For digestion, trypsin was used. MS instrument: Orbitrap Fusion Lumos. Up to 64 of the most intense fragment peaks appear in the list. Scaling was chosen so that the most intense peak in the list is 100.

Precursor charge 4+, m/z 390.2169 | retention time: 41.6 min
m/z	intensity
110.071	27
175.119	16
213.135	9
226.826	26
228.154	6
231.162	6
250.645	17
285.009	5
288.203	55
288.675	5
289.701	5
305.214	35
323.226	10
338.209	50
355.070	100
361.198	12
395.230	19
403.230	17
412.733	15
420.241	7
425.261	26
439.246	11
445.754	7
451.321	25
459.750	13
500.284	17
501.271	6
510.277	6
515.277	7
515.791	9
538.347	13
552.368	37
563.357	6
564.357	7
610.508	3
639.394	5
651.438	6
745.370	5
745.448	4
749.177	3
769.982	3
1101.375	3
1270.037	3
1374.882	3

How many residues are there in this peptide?
The peptide has 10 residues.

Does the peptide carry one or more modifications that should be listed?
Yes. Modification entry: a TMTpro tag on the N-terminus.

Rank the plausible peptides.
[TMTpro]-DRFTPHPDLR
Probability: 0.99

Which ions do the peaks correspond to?
175.12  y1+
288.20  y2+
403.23  y3+
500.28  y4+
250.65  y4++
420.24  b1+
288.68  b2++
412.73  b4++
110.07  imm. H
305.21  intact tag